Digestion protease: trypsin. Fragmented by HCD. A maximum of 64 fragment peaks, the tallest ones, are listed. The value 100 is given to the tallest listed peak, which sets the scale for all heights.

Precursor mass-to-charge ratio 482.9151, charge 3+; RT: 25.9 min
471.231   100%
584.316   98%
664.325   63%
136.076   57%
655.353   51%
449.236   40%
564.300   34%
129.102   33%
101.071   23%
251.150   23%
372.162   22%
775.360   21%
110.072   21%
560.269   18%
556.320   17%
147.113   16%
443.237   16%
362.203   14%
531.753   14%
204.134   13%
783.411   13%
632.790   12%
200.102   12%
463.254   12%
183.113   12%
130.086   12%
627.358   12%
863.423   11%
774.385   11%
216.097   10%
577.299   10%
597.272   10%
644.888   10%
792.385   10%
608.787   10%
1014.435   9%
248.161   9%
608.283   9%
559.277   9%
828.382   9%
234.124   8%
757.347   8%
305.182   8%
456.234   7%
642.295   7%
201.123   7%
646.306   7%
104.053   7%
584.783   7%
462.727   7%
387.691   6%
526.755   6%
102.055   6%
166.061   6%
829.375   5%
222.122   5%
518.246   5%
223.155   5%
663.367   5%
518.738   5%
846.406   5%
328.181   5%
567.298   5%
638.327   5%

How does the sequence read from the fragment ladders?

The neutral mass calculated from the precursor m/z 482.9151 and charge 3+ is 1445.723 Da.

y-ion ladder, read starting at the C-terminus, from H2O plus a proton (19.018):
y1 147.113: +128.095 = K
y2 204.134: +57.021 = G
y3 305.182: +101.048 = T
y4 362.203: +57.021 = G
y5 449.236: +87.033 = S
y6 577.299: +128.063 = Q
y7 664.325: +87.026 = S
y8 792.385: +128.060 = Q
y9 863.423: +71.038 = A
From the final y ion to the whole peptide (MH+): 583.31 = a gap of unknown composition

b series from the N-terminal end, starting value H+ (1.007):
b(n) 372.162: +371.155 = a gap of unknown composition
b(n) 471.231: +99.069 = V
b(n) 584.316: +113.085 = L/I
b(n) 655.353: +71.037 = A
b(n) 783.411: +128.058 = Q

What the steps support is {371.155}VLAQSQSGTGK; they leave the rest open. Any L could be I.

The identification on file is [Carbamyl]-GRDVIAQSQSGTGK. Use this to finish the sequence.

371.155 Da is [Carbamyl]-GRD, whose residues add up to 371.155.
Calculated mass 1445.722 Da; observed 1445.723 Da.

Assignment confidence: secure, 99%
Fragment matches: {"b4": 471.231, "b5": 584.316, "y7": 664.325, "b6": 655.353, "y5": 449.236, "y1-H2O": 129.102, "imm Q": 101.071, "b3": 372.162, "y8-NH3": 775.360, "y6-NH3": 560.269, "a5": 556.320, "y1": 147.113, "a4": 443.237, "y4": 362.203, "y2": 204.134, "b7": 783.411, "internal-AQ": 200.102, "y1-NH3": 130.086, "a6": 627.358, "y9": 863.423, "internal-QS": 216.097, "y6": 577.299, "y8": 792.385, "y3": 305.182, "y8-H2O^2": 387.691, "b6^2": 328.181, "b6-NH3": 638.327}